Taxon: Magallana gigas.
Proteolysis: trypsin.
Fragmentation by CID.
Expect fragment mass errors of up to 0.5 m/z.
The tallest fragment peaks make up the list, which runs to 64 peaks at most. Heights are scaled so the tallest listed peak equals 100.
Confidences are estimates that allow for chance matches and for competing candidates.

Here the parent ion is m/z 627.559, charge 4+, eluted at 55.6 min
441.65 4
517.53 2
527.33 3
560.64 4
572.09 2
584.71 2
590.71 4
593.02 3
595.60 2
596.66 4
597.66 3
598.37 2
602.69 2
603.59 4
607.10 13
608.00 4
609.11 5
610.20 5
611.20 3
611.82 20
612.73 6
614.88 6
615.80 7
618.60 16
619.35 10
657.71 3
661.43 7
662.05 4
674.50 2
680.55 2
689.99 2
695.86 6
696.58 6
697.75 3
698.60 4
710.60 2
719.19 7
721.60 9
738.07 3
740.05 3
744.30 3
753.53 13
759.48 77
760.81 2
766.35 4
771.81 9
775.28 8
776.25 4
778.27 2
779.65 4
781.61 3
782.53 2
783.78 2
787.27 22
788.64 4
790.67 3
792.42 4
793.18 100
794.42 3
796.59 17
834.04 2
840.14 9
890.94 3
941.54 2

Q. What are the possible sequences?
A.
1) MTIREPTELDHLM(+15.99)KEEDYLK: high

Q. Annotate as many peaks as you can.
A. 793.18 -> y19 3+, 759.48 -> y18 3+, 796.59 -> y6, 840.14 -> y13 2+, 721.60 -> y17 3+

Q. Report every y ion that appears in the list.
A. y6, y13, y17, y18 and y19.

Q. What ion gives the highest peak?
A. The peak at m/z 793.18 is the ion y19 3+, which here means the last 19 residues (TIREPTELDHLMKEEDYLK), charge 3+.